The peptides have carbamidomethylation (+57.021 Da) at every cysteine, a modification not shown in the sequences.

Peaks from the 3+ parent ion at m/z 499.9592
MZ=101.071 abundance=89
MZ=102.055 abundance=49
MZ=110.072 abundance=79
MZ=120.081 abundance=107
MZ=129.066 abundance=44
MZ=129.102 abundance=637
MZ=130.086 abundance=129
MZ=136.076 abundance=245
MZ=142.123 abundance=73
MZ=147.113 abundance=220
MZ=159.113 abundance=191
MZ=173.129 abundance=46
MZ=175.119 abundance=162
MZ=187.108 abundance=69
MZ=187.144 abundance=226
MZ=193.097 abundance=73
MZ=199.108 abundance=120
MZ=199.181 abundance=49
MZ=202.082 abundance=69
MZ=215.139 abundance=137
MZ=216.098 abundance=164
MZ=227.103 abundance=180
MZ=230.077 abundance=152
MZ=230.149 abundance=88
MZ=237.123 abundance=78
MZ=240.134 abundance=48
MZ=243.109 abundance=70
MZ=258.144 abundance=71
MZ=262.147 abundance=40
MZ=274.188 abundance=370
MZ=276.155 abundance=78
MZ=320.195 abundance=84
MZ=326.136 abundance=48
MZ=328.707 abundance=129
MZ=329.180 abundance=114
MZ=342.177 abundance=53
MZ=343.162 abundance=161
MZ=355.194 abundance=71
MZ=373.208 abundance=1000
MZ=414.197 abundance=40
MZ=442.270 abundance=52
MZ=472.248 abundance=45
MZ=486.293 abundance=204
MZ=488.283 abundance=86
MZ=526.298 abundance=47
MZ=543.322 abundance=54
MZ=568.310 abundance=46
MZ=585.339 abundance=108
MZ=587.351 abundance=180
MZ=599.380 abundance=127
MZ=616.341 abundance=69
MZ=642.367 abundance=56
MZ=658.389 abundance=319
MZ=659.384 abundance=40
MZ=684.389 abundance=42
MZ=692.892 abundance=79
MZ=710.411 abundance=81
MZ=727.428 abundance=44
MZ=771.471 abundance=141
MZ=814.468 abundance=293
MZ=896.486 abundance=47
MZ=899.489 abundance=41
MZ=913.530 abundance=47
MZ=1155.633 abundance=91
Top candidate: ITKNQVSQLLPEK
Confidence: 0.99
Mass error: -0.3 ppm
Bonds covered: 11 of 12
Precursor neutral mass: 1496.856 Da
Residues the ladder does not order: N4-Q5
Peak assignments:
MZ=101.071 abundance=89 id=imm. Q
MZ=102.055 abundance=49 id=imm. E
MZ=110.072 abundance=79 id=?
MZ=120.081 abundance=107 id=?
MZ=129.066 abundance=44 id=?
MZ=129.102 abundance=637 id=y1-H2O
MZ=130.086 abundance=129 id=y1-NH3
MZ=136.076 abundance=245 id=?
MZ=142.123 abundance=73 id=?
MZ=147.113 abundance=220 id=y1
MZ=159.113 abundance=191 id=?
MZ=173.129 abundance=46 id=?
MZ=175.119 abundance=162 id=?
MZ=187.108 abundance=69 id=y3(2+)
MZ=187.144 abundance=226 id=a2
MZ=193.097 abundance=73 id=?
MZ=199.108 abundance=120 id=?
MZ=199.181 abundance=49 id=?
MZ=202.082 abundance=69 id=?
MZ=215.139 abundance=137 id=b2
MZ=216.098 abundance=164 id=?
MZ=227.103 abundance=180 id=?
MZ=230.077 abundance=152 id=?
MZ=230.149 abundance=88 id=?
MZ=237.123 abundance=78 id=?
MZ=240.134 abundance=48 id=?
MZ=243.109 abundance=70 id=?
MZ=258.144 abundance=71 id=y2-H2O
MZ=262.147 abundance=40 id=?
MZ=274.188 abundance=370 id=?
MZ=276.155 abundance=78 id=y2
MZ=320.195 abundance=84 id=?
MZ=326.136 abundance=48 id=?
MZ=328.707 abundance=129 id=?
MZ=329.180 abundance=114 id=internal SQL
MZ=342.177 abundance=53 id=internal NQV
MZ=343.162 abundance=161 id=?
MZ=355.194 abundance=71 id=y3-H2O
MZ=373.208 abundance=1000 id=y3
MZ=414.197 abundance=40 id=?
MZ=442.270 abundance=52 id=?
MZ=472.248 abundance=45 id=internal TKNQ
MZ=486.293 abundance=204 id=y4
MZ=488.283 abundance=86 id=?
MZ=526.298 abundance=47 id=?
MZ=543.322 abundance=54 id=?
MZ=568.310 abundance=46 id=b5-NH3
MZ=585.339 abundance=108 id=b5
MZ=587.351 abundance=180 id=?
MZ=599.380 abundance=127 id=y5
MZ=616.341 abundance=69 id=?
MZ=642.367 abundance=56 id=y11(2+)
MZ=658.389 abundance=319 id=?
MZ=659.384 abundance=40 id=?
MZ=684.389 abundance=42 id=y12-NH3(2+)
MZ=692.892 abundance=79 id=y12(2+)
MZ=710.411 abundance=81 id=y6-NH3
MZ=727.428 abundance=44 id=y6
MZ=771.471 abundance=141 id=?
MZ=814.468 abundance=293 id=y7
MZ=896.486 abundance=47 id=?
MZ=899.489 abundance=41 id=b8
MZ=913.530 abundance=47 id=y8
MZ=1155.633 abundance=91 id=y10

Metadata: Species of origin: Homo sapiens. Sample conditions: material: peripheral blood mononuclear cells; treatment: inflammatory stimulation plus dexamethasone; extract: cytoplasmic proteins. Protein digestion was performed with trypsin. Tandem mass spectra were obtained by HCD.